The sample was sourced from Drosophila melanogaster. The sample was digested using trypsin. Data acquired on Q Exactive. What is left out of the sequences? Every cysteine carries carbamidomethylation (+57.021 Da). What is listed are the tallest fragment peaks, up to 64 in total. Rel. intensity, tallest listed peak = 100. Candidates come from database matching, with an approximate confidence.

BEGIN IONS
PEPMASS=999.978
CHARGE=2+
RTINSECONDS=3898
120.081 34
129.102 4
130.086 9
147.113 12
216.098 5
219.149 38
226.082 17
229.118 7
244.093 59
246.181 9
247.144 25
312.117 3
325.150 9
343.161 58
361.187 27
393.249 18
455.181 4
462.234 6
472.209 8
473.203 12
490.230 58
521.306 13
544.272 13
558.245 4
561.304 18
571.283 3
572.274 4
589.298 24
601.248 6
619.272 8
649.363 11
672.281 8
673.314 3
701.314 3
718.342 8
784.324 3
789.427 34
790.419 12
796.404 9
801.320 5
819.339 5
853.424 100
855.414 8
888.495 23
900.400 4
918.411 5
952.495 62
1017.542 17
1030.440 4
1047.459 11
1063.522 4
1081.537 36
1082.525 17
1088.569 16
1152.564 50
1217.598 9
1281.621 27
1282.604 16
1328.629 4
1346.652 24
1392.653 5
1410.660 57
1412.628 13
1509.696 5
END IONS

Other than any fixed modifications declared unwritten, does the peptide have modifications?
Yes, record oxidation on M12.

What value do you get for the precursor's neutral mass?
1997.941 Da. Working: subtract the proton mass 1.00728 from the m/z, then multiply by 2.

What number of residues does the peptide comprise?
It has 17 residues.

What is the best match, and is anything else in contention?
FVNEVEEAEVGM[+15.9949]QQFVK
Estimated confidence: 99%

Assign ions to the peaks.
ion	m/z
immonium F	120.081
y1-H2O	129.102
y1-NH3	130.086
y1	147.113
int(NE-CO)	216.098
a2	219.149
int(NE-H2O)	226.082
int(EV)	229.118
int(NE)	244.093
y2	246.181
b2	247.144
int(VNE-H2O)	325.150
int(VNE)	343.161
b3	361.187
y3	393.249
a4	462.234
b4-NH3	473.203
b4	490.230
y4	521.306
a5	561.304
b5-H2O	571.283
b5-NH3	572.274
b5	589.298
y5	649.363
b6-NH3	701.314
b6	718.342
y7-CH4SO	789.427
y6	796.404
y7	853.424
y8-CH4SO	888.495
b8-H2O	900.400
b8	918.411
y8	952.495
y9-CH4SO	1017.542
b9-NH3	1030.440
b9	1047.459
y9-H2O	1063.522
y9	1081.537
y10-CH4SO	1088.569
y10	1152.564
y11	1281.621
y12-CH4SO	1346.652
y12-H2O	1392.653
y12	1410.660

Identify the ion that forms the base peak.
mz=853.424; ion=y7; description=the last 7 residues (GMQQFVK), charge 1+

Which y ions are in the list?
y1, y2, y3, y4, y5, y6, y7, y8, y9, y10, y11 and y12.

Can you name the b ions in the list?
b2, b3, b4, b5, b6, b8 and b9.